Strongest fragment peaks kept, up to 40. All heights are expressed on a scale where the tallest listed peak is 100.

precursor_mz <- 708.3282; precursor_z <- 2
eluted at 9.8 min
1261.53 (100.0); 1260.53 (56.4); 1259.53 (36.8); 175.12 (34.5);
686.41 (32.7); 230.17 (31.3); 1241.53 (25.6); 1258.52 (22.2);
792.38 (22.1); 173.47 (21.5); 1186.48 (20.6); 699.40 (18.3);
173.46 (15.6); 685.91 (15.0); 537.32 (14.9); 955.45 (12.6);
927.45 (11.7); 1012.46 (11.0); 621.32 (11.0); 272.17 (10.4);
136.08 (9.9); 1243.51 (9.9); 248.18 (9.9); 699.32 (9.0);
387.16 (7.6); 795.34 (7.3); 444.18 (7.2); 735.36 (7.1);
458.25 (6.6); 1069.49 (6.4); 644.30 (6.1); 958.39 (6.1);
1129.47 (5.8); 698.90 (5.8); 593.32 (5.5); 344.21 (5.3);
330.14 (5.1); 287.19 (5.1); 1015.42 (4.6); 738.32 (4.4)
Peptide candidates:
* (tmt)-GGGGYGGGYGGGDR (confidence 0.99)
Calculated mass: 1414.6428 Da
Share of listed intensity explained: 40%
Bond coverage: 12 of 13
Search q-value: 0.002
Protein match: ATP-dependent RNA helicase DBP2 (DBP2, G0SFM2)
Taxon: Chaetomium thermophilum
Measured neutral mass: 1414.642 Da
Identified fragments: immonium Y (136.08), y1 (175.12), whole tag (230.17), b1 (287.19), y3-NH3 (330.14), b2 (344.21), y4-NH3 (387.16), y5-NH3 (444.18), b4 (458.25), a5 (593.32), b5 (621.32), precursor-H2O 2+ (699.32), b7 (735.36), y8 (738.32), b8 (792.38), y9 (795.34), a9 (927.45), b9 (955.45), y10 (958.39), b10 (1012.46), y11 (1015.42), b11 (1069.49), y13 (1129.47), b13 (1241.53)

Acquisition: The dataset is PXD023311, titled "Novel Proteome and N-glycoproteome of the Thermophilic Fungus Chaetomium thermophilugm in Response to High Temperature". The sample originates from Thermochaetoides thermophila. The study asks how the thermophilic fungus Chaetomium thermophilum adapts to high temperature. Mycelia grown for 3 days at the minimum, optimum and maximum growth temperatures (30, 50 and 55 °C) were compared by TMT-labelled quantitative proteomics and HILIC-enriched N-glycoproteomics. Recorded for this sample: strain: CGMCC 3.17990; material: mycelium; medium: CCM medium; time: 3 days growth; temperature: 30, 50 and 55 °C mixed in one TMT set; fraction: 11. enzyme=trypsin. Setup: Q Exactive Plus, HCD.